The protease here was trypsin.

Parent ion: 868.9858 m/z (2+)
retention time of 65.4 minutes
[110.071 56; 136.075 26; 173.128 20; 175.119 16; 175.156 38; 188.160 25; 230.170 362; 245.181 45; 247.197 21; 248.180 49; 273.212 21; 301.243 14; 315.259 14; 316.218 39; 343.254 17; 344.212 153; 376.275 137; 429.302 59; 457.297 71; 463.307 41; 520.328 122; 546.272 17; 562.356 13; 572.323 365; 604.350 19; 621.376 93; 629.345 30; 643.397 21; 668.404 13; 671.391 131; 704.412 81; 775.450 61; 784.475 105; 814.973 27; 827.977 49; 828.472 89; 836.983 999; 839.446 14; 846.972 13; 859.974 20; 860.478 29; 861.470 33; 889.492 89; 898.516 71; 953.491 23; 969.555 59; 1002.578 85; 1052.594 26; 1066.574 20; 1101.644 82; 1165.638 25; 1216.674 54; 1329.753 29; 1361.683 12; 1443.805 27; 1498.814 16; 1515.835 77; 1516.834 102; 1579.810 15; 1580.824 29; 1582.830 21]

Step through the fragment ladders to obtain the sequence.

For the precursor at m/z 868.9858 in charge state 2+, the neutral mass is 1735.957 Da.

The y series goes from the C-terminus, and its starting value is water plus a proton (19.018):
y1 376.275: +357.257 = K(+229.16)
y2 463.307: +87.032 = S
y3 520.328: +57.021 = G
y4 621.376: +101.048 = T
y6 839.446: +218.070 = a gap, perhaps A + M(+15.99), or M + S
y7 953.491: +114.045 = N
y8 1066.574: +113.083 = L/I
y9 1165.638: +99.064 = V
Difference between MH+ and the last y ion: 571.33 = a gap, perhaps R + W, after taking off the terminal +229.16

The b series goes from the N-terminus, and its starting value is a proton (1.007):
b1 344.212: +343.205 = N with the terminal +229.16
b2 457.297: +113.085 = L/I
b3 572.323: +115.026 = D
b4 671.391: +99.068 = V
b5 784.475: +113.084 = L/I
b6 898.516: +114.041 = N
b7 969.555: +71.039 = A
b ion 1361.683: +392.128 = an unassigned stretch
End of the b ladder to MH+ - H2O: 357.27 = K(+229.16)

Between the cleavages of b 969.555 and y 621.376, by the precursor mass: 147.04 = M(+15.99)

Assigned peptide [TMT6plex]-NIDVLNAM[Oxidation]TGSK[TMT6plex], theoretical mass 1735.954 Da. The ladders do not distinguish L from I.

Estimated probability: 0.99
Annotated peaks:
y1 376.275
y2 463.307
y3 520.328
y4 621.376
y6 839.446
y7 953.491
y8 1066.574
y9 1165.638
b1 344.212
b2 457.297
b3 572.323
b4 671.391
b5 784.475
b6 898.516
b7 969.555
b11 1361.683
y4-NH3 604.350
y5-CH4SO 704.412
y6-CH4SO 775.450
y7-CH4SO 889.492
y8-CH4SO 1002.578
y9-CH4SO 1101.644
y10-CH4SO 1216.674
y11-CH4SO 1329.753
b8-CH4SO 1052.594
a1 316.218
a2 429.302
a4 643.397
parent-CH4SO^2 836.983
parent-H2O^2 859.974
parent-NH3^2 860.478
cleaved tag 230.170